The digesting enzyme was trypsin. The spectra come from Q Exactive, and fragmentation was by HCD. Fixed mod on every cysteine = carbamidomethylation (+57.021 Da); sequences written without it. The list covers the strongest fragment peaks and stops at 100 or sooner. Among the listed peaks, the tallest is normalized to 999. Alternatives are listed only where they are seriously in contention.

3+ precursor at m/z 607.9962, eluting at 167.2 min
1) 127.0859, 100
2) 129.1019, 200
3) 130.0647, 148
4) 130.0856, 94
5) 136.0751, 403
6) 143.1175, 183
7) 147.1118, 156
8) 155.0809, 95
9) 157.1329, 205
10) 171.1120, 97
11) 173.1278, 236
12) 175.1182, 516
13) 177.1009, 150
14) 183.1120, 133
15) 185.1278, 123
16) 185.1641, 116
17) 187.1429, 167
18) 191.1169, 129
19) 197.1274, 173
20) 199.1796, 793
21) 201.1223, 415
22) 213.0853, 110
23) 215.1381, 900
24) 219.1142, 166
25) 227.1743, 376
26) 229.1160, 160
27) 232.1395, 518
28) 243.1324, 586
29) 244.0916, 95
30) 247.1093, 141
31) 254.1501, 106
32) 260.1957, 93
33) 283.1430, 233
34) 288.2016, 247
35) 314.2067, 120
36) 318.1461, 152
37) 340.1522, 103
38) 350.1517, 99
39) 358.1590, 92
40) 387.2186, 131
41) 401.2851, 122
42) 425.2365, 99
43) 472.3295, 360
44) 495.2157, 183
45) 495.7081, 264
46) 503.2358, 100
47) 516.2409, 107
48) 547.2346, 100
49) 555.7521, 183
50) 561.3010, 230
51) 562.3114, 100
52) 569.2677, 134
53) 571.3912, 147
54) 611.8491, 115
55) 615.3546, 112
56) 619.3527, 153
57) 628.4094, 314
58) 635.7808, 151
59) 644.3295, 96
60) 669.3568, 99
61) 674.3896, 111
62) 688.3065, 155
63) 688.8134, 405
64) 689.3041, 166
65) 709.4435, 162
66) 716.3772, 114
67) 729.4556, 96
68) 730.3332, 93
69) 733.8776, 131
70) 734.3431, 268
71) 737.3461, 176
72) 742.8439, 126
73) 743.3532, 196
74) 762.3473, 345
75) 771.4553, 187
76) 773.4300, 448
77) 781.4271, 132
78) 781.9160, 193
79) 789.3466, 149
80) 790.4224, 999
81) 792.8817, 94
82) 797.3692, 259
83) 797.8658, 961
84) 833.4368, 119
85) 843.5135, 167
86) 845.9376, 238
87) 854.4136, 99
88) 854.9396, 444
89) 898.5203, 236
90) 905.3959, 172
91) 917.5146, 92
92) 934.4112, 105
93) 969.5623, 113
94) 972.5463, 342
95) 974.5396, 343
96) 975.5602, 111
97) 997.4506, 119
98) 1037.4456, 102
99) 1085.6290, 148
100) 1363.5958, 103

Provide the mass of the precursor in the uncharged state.
1820.967 Da = 3 × (m/z − 1.00728).

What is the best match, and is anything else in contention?
IELEDHIENTGVALIR (confidence 0.99)

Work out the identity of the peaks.
| m/z | ion |
|---|---|
| 175.1182 | y1 |
| 215.1381 | a2 |
| 243.1324 | b2 |
| 288.2016 | y2 |
| 358.1590 | LED internal |
| 401.2851 | y3 |
| 472.3295 | y4 |
| 495.2157 | LEDH internal |
| 571.3912 | y5 |
| 611.8491 | y11^2+ |
| 628.4094 | y6 |
| 669.3568 | y12^2+ |
| 729.4556 | y7 |
| 733.8776 | y13^2+ |
| 737.3461 | b6 |
| 781.4271 | y14-H2O^2+ |
| 781.9160 | y14-NH3^2+ |
| 790.4224 | y14^2+ |
| 843.5135 | y8 |
| 845.9376 | y15-H2O^2+ |
| 854.9396 | y15^2+ |
| 972.5463 | y9 |
| 1085.6290 | y10 |

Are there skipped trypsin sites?
No.

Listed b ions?
b2 and b6.